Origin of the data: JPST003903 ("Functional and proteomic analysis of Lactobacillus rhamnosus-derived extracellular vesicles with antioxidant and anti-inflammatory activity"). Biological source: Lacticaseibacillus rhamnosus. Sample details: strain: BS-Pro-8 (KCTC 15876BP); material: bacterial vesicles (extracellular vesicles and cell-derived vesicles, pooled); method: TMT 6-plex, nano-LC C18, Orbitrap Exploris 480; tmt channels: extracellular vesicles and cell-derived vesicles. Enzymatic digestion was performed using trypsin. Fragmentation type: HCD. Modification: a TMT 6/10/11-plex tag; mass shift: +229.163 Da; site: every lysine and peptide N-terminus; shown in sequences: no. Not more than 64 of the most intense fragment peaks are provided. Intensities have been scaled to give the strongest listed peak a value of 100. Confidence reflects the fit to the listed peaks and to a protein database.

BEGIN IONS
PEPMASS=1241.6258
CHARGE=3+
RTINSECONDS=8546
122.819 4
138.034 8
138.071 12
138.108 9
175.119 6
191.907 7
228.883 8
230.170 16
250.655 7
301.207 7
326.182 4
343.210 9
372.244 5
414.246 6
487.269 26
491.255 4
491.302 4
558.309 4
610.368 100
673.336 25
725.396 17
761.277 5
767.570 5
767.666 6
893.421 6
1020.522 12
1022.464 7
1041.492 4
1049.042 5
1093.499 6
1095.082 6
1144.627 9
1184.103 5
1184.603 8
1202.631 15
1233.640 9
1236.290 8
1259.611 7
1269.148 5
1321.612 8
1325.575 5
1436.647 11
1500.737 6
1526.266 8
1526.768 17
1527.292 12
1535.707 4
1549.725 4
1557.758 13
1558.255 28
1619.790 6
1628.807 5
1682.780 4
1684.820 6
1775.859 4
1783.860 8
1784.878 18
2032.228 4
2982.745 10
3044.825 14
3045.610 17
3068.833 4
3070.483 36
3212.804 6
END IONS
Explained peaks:
y(1) +R 175.119
y(3) +PA 343.210
y(4) +A 414.246
y(6) +PV 610.368
y(7) +D 725.396
y(10) +SND 1041.492
y(12) +AF 1259.611
y(17) 1684.820
y(19)²⁺ +FK 1095.082
y(27)²⁺ 1526.266
b(1) +A 301.207
b(2) +A 372.244
b(3) +D 487.269
b(4) +A 558.309
y(3)-NH3 326.182
tag ion 230.170
y(27)²⁺ isotope 1526.768
Candidate: AADANGYEALDDVFKGPTAVAFSNDDPVAPAR
Est. probability: 90%
Next best: -
Mods: only the fixed ones | Formula: C159[13C]8H254N40[15N]2O54 | Error: -2.0 ppm | Cleavages seen: 14 of 31 | Protein match: Large ribosomal subunit protein uL10 (rplJ, A0A0E3CQD1) | Position in protein: 64-95 | Species: Lacticaseibacillus rhamnosus | Stretches of unproven order: G6-V13, F14-K15, G16-V20, A21-F22, S23-D25, P27-V28, P30-A31